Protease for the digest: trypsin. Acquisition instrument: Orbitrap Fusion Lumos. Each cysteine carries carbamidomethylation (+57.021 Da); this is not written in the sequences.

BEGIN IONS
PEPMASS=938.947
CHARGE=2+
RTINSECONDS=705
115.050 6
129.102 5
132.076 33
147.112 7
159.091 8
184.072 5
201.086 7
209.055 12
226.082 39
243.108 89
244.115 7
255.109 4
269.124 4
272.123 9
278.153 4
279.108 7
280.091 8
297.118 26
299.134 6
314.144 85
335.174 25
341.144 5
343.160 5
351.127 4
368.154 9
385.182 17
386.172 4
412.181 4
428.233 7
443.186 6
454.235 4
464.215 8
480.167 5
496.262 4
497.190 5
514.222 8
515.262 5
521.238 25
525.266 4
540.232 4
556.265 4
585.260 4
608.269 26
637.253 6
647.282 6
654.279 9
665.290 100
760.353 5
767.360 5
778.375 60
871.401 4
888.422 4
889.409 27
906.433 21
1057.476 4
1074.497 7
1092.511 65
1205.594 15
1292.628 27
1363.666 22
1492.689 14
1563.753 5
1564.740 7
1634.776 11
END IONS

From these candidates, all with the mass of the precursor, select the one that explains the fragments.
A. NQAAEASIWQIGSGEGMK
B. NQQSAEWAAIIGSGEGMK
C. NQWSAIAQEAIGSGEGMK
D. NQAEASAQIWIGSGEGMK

A, NQAAEASIWQIGSGEGMK. Compare the matched b and y ions: 20 for A, 10 for B, 10 for C and 16 for D.

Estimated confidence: secure
Assignments:
147.112,y1
278.153,y2
335.174,y3
464.215,y4
521.238,y5
608.269,y6
665.290,y7
778.375,y8
906.433,y9
1092.511,y10
1205.594,y11
1292.628,y12
1363.666,y13
1563.753,y15
1634.776,y16
243.108,b2
314.144,b3
385.182,b4
514.222,b5
585.260,b6
129.102,y1-H2O
647.282,y7-H2O
888.422,y9-H2O
889.409,y9-NH3
1074.497,y10-H2O
226.082,b2-NH3
297.118,b3-NH3
368.154,b4-NH3
654.279,b7-H2O
767.360,b8-H2O
201.086,internal-AE
272.123,internal-AAE
343.160,internal-AAEA
515.262,internal-SIWQ
159.091,Imm-W